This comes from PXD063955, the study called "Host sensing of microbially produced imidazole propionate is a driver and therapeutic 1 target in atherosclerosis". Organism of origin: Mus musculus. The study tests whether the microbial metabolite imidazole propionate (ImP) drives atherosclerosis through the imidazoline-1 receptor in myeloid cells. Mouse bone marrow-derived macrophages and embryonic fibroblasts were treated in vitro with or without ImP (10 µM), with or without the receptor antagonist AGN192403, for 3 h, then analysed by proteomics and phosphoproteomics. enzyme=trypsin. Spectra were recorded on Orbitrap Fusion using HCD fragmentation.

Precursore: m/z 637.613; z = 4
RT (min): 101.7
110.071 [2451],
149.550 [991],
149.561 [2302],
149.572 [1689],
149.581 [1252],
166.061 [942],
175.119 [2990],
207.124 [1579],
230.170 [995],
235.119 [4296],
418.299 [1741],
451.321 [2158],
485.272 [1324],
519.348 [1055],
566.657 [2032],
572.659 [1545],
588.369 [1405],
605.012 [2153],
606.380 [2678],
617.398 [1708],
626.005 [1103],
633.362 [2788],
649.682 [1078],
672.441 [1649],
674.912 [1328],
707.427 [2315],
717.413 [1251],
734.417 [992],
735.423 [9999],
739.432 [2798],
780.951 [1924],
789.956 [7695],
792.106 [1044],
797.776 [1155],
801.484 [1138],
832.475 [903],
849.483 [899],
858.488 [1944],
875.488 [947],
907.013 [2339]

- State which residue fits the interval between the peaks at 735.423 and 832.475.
  For a gap of 97.052, the match is proline (P), with residue mass 97.053.

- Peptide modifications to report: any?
  Yes, it bears a TMTpro tag on the N-terminus and a TMTpro tag on K10.

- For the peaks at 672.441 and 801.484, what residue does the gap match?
  Spacing 129.043 -> glutamate (E), residue mass 129.043.

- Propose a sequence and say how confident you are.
  (+304.21)-LTSEPHTEDK(+304.21)EALVTIR [confident, 99%]

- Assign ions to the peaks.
  735.423 b4, 789.956 y11²⁺, 235.119 internal PH, 175.119 y1, 739.432 y10²⁺, 633.362 precursor-NH3⁴⁺, 606.380 b3, 110.071 imm(H), 907.013 y13²⁺, 707.427 a4, 605.012 y13³⁺, 858.488 y12²⁺, 780.951 y11-H2O²⁺, 418.299 b1, 617.398 y8²⁺, 672.441 y6, 207.124 internal PH-CO, 572.659 y12³⁺, 588.369 b3-H2O, 674.912 y9²⁺, 485.272 b6²⁺, 717.413 b4-H2O, 801.484 y7, 626.005 b11³⁺, 649.682 b12³⁺, 519.348 b2, 832.475 b5, 849.483 y12-H2O²⁺